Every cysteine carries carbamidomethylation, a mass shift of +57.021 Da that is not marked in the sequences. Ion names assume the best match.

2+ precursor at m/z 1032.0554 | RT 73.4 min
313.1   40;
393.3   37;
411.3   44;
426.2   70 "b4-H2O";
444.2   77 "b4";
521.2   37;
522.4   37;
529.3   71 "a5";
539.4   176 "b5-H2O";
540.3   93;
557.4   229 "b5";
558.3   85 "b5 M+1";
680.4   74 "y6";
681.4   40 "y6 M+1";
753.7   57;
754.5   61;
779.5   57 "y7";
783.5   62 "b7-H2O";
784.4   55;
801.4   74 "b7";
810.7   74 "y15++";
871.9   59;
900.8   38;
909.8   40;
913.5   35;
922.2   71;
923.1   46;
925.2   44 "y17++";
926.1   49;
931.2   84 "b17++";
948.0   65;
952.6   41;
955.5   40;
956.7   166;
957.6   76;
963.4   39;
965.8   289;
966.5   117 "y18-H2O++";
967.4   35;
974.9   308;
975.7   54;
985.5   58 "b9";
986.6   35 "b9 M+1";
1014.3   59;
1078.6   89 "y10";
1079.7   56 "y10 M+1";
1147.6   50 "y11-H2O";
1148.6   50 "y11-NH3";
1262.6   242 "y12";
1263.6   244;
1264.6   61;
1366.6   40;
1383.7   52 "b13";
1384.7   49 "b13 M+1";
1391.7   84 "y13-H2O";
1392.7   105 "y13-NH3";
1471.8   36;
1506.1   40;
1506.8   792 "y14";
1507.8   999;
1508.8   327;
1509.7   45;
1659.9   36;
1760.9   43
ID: ITQTLPFPSPSDVKFTTSP
Probability correct: 99%
Matched intensity: 44% | Backbone bonds with an ion: 8 of 18 | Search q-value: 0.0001 | Precursor neutral mass: 2062.096 Da | Stretches of unproven order: I1-T2, Q3-T4, P6-F7, P8-S9, P10-D12, K14-T17, S18-P19

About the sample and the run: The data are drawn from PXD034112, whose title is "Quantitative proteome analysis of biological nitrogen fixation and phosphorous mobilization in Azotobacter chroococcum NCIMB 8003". Experimental condition: organism: Azotobacter chroococcum; strain: NCIMB 8003; material: cells. Protein digestion was performed with trypsin. Instrument: Orbitrap Fusion, CID. Fragment m/z values are accurate only to about 0.5.